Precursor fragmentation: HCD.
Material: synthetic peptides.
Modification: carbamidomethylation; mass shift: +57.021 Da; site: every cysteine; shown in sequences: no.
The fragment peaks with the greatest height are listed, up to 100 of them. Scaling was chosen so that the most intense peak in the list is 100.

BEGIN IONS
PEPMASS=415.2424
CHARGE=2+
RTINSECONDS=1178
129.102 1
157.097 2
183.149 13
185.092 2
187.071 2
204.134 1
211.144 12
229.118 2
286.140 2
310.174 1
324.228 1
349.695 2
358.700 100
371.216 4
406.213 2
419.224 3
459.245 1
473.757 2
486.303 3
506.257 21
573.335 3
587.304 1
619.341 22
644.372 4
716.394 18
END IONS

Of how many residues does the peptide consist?
A total of 9 residues.

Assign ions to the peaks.
129.102: y1-H2O, 183.149: a2, 204.134: y2, 211.144: b2, 310.174: y7^2+, 324.228: b3, 349.695: y8-H2O^2+, 358.700: y8^2+, 419.224: y5, 506.257: y6, 619.341: y7, 716.394: y8

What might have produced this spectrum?
#1 LPISSGAGK (confidence 0.99)

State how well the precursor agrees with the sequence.
Error in ppm: -0.3 (calculated m/z 415.2425).

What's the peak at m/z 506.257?
The signal at m/z 506.257 is annotated y6: the last 6 residues (SSGAGK), charge 1+.

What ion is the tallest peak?
Identity of m/z 358.700: y8^2+ - the last 8 residues (PISSGAGK), charge 2+.

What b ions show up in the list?
b2 and b3.